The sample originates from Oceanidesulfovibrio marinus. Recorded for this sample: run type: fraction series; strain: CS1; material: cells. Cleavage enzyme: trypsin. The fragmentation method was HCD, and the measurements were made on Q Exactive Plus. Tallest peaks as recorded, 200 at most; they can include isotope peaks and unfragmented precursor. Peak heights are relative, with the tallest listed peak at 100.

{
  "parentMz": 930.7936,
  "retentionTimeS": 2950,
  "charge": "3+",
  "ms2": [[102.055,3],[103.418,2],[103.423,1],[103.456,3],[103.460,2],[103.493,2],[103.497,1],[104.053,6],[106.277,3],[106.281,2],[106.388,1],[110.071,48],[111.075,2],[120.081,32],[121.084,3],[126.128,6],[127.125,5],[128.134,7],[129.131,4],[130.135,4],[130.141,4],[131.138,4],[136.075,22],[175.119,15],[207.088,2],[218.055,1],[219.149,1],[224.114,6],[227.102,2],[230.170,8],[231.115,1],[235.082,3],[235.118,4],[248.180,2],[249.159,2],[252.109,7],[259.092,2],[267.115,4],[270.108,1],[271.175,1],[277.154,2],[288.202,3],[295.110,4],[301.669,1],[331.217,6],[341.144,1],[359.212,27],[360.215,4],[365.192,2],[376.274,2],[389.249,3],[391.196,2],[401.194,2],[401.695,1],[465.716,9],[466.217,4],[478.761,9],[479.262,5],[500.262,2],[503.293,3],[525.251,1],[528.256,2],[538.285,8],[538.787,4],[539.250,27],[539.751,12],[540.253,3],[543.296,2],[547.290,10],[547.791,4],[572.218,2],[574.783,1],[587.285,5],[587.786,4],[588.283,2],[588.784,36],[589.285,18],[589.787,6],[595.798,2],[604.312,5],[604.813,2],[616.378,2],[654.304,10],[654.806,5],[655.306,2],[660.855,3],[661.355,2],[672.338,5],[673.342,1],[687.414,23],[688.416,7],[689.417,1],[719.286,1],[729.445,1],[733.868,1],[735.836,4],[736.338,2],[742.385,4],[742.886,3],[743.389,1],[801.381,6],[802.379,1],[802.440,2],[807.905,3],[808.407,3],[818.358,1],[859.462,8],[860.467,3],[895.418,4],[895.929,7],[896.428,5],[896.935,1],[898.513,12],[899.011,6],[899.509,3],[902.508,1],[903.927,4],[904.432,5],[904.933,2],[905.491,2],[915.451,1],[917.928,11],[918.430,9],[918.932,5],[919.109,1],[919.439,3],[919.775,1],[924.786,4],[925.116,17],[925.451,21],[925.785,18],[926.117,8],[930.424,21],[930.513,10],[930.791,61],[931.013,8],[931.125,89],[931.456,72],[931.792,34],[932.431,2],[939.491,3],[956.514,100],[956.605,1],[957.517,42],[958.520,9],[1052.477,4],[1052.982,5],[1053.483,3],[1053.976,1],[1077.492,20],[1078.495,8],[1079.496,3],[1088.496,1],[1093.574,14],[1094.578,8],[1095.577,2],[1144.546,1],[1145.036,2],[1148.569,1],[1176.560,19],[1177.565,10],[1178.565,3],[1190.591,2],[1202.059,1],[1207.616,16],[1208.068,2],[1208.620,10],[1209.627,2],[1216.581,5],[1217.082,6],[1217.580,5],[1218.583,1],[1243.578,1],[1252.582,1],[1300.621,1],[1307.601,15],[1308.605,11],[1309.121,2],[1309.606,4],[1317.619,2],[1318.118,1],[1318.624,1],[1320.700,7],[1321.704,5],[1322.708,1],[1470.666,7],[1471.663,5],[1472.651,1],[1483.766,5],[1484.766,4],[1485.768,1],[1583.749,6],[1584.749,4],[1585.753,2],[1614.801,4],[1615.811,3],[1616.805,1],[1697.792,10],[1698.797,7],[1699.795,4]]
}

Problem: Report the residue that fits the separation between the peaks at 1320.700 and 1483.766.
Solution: The difference is 163.066, which corresponds to tyrosine (Y), residue mass 163.063.

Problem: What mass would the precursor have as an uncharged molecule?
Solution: From (m/z − 1.00728) × 3 we get 2789.359 Da.

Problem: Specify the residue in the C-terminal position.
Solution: Arginine [R].

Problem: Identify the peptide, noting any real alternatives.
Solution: (+229.16)-EPSEEEFVMYLNHPGDALNTIR
How sure: near certain

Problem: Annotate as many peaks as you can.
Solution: imm E = 102.055, imm M = 104.053, imm H = 110.071, imm H isotope = 111.075, imm F = 120.081, imm F isotope = 121.084, tag reporter = 126.128, tag reporter = 127.125, tag reporter = 128.134, tag reporter = 129.131, tag reporter = 130.135, tag reporter = 130.141, tag reporter = 131.138, imm Y = 136.075, y1 = 175.119, internal NH-CO = 224.114, tag ion = 230.170, internal VM = 231.115, internal HP = 235.118, internal YL-CO = 249.159, internal NH = 252.109, internal EE = 259.092, internal MY-CO = 267.115, internal PGD = 270.108, y2-NH3 = 271.175, internal YL = 277.154, y2 = 288.202, internal MY = 295.110, a1 = 331.217, internal PGDA = 341.144, b1 = 359.212, b1 isotope = 360.215, internal LNH = 365.192, y3 = 389.249, internal YLN = 391.196, y9++ = 478.761, y9++ isotope = 479.262, y4 = 503.293, internal YLNH = 528.256, y10-H2O++ = 538.285, y10-H2O++ isotope = 538.787, b3 = 543.296, y10++ = 547.290, y10++ isotope = 547.791, internal PSEEE = 572.218, y11-NH3++ = 595.798, y11++ = 604.312, y11++ isotope = 604.813, y5 = 616.378, y12++ = 660.855, y12++ isotope = 661.355, b4 = 672.338, b4 isotope = 673.342, y6 = 687.414, y6 isotope = 688.416, y6 2nd isotope = 689.417, internal PSEEEF = 719.286, y13-NH3++ = 733.868, y13++ = 742.385, y13++ isotope = 742.886, y13++ 2nd isotope = 743.389, b5 = 801.381, b5 isotope = 802.379, y7 = 802.440, y14++ = 807.905, y14++ isotope = 808.407, y8 = 859.462, y8 isotope = 860.467, b13++ = 917.928, b13++ isotope = 918.430, b13++ 2nd isotope = 918.932, b13++ 3rd isotope = 919.439, prec-H2O+++ = 924.786, prec-NH3+++ = 925.116, prec-NH3+++ isotope = 925.451, prec-NH3+++ 2nd isotope = 925.785, prec-NH3+++ 3rd isotope = 926.117, prec+++ = 930.791, prec+++ isotope = 931.125, prec+++ 2nd isotope = 931.456, prec+++ 3rd isotope = 931.792, y9-NH3 = 939.491, y9 = 956.514, y9 isotope = 957.517, y9 2nd isotope = 958.520, b16++ = 1052.477, b16++ isotope = 1052.982, b16++ 2nd isotope = 1053.483, b16++ 3rd isotope = 1053.976, b7 = 1077.492, b7 isotope = 1078.495, b7 2nd isotope = 1079.496, y10 = 1093.574, y10 isotope = 1094.578, y10 2nd isotope = 1095.577, b18++ = 1144.546, a8 = 1148.569, b8 = 1176.560, b8 isotope = 1177.565, b8 2nd isotope = 1178.565, y11-NH3 = 1190.591, y11 = 1207.616, y21-NH3++ = 1208.068, y11 isotope = 1208.620, y11 2nd isotope = 1209.627, y21++ = 1216.581, y21++ isotope = 1217.082, y21++ 2nd isotope = 1217.580, b20-NH3++ = 1243.578, b9 = 1307.601, b9 isotope = 1308.605, b9 2nd isotope = 1309.606, y12 = 1320.700, y12 isotope = 1321.704, y12 2nd isotope = 1322.708, b10 = 1470.666, b10 isotope = 1471.663, y13 = 1483.766, y13 isotope = 1484.766, y13 2nd isotope = 1485.768, b11 = 1583.749, b11 isotope = 1584.749, b11 2nd isotope = 1585.753, y14 = 1614.801, y14 isotope = 1615.811, y14 2nd isotope = 1616.805, b12 = 1697.792, b12 isotope = 1698.797, b12 2nd isotope = 1699.795

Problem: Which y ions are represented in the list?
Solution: y1, y2, y3, y4, y5, y6, y7, y8, y9, y10, y11, y12, y13, y14 and y21.

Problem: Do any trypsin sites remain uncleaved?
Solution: None were missed.

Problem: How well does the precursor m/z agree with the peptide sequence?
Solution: +2.0 ppm, based on a calculated m/z of 930.7917.

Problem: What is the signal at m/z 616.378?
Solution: The peak at m/z 616.378 is y5: the last 5 residues (LNTIR), charge 1+.